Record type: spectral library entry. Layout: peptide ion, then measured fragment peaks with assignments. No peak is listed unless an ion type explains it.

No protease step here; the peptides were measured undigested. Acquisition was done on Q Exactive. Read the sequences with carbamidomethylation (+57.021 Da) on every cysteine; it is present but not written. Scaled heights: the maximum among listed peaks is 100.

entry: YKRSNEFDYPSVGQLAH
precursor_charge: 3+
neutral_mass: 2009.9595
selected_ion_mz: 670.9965
ions:
  - [156.077, 36, "y1"]
  - [185.092, 22, "int PS"]
  - [226.119, 9, "y4-NH3++"]
  - [244.129, 32, "int SVG"]
  - [285.156, 9, "int VGQ"]
  - [299.172, 34, "int GQL"]
  - [340.199, 12, "y3"]
  - [404.720, 35, "y8++"]
  - [463.230, 11, "b7++"]
  - [486.251, 9, "y9++"]
  - [520.745, 33, "b8++"]
  - [525.278, 26, "y5"]
  - [593.272, 10, "b9-H2O++"]
  - [602.277, 10, "b9++"]
  - [624.349, 10, "y6"]
  - [711.377, 31, "y7"]
  - [808.432, 56, "y8"]
  - [1040.481, 100, "b8"]
  - [1203.542, 12, "b9"]
Match probability: 99%

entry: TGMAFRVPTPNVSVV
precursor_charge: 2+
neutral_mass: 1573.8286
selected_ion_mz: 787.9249
ions:
  - [159.113, 21, "int VS-CO"]
  - [171.113, 4, "int PT-CO"]
  - [187.108, 8, "int VS"]
  - [199.108, 5, "int PT"]
  - [212.103, 43, "int PN"]
  - [217.155, 6, "y2"]
  - [290.117, 16, "b3"]
  - [311.172, 32, "int PNV"]
  - [361.154, 6, "b4"]
  - [586.796, 7, "b11++"]
  - [636.331, 16, "b12++"]
  - [664.323, 36, "b6"]
  - [671.341, 6, "b13-NH3++"]
  - [735.397, 18, "a7"]
  - [763.391, 42, "b7"]
  - [933.501, 19, "a9"]
  - [943.485, 7, "b9-H2O"]
  - [961.493, 100, "b9"]
  - [1067.620, 7, "y10"]
  - [1172.590, 30, "b11"]
  - [1214.695, 7, "y11"]
  - [1243.666, 21, "a12"]
  - [1271.657, 8, "b12"]
  - [1330.690, 5, "a13"]
  - [1340.682, 22, "b13-H2O"]
  - [1358.684, 6, "b13"]
Match probability: 99%

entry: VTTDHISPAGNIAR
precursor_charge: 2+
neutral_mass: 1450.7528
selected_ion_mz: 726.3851
ions:
  - [173.129, 3, "a2"]
  - [175.119, 7, "y1"]
  - [201.124, 5, "b2"]
  - [223.156, 5, "int HI-CO"]
  - [251.150, 6, "int HI"]
  - [253.093, 7, "int DH"]
  - [336.130, 2, "int TDH-H2O"]
  - [338.181, 1, "int HIS"]
  - [354.141, 6, "int TDH"]
  - [366.177, 2, "int DHI"]
  - [417.196, 2, "b4"]
  - [455.189, 7, "int TTDH"]
  - [456.256, 1, "y4-NH3"]
  - [467.226, 4, "int TDHI"]
  - [509.284, 2, "y10-H2O++"]
  - [518.290, 9, "y10++"]
  - [526.263, 16, "a5"]
  - [530.305, 4, "y5"]
  - [536.247, 2, "b5-H2O"]
  - [554.258, 30, "b5"]
  - [575.801, 2, "y11++"]
  - [617.318, 2, "y12-H2O++"]
  - [626.326, 6, "y12++"]
  - [639.348, 7, "a6"]
  - [649.332, 2, "b6-H2O"]
  - [667.340, 17, "b6"]
  - [676.848, 7, "y13++"]
  - [681.371, 2, "y7-NH3"]
  - [698.395, 49, "y7"]
  - [717.378, 11, "p-H2O++"]
  - [736.364, 2, "b7-H2O"]
  - [754.373, 9, "b7"]
  - [768.405, 2, "y8-NH3"]
  - [785.427, 100, "y8"]
  - [898.511, 38, "y9"]
  - [1035.570, 9, "y10"]
  - [1150.598, 5, "y11"]
  - [1251.640, 4, "y12"]
  - [1277.650, 2, "b13"]
Match probability: 99%

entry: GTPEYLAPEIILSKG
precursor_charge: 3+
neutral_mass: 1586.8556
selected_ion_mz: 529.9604
ions:
  - [159.077, 26, "b2"]
  - [187.108, 5, "y2-NH3"]
  - [204.134, 44, "y2"]
  - [291.167, 78, "y3"]
  - [298.140, 10, "int APE"]
  - [340.187, 58, "int PEI"]
  - [386.241, 5, "y4-H2O"]
  - [390.166, 100, "int PEY"]
  - [404.251, 100, "y4"]
  - [411.223, 7, "int LAPE"]
  - [419.756, 9, "y8-H2O++"]
  - [428.761, 41, "y8++"]
  - [453.271, 39, "int PEII"]
  - [503.251, 28, "int PEYL"]
  - [517.335, 67, "y5"]
  - [574.287, 98, "int PEYLA"]
  - [630.418, 44, "y6"]
  - [643.308, 20, "b6-H2O"]
  - [714.345, 22, "b7-H2O"]
  - [759.461, 17, "y7"]
  - [856.512, 32, "y8"]
Match probability: 99%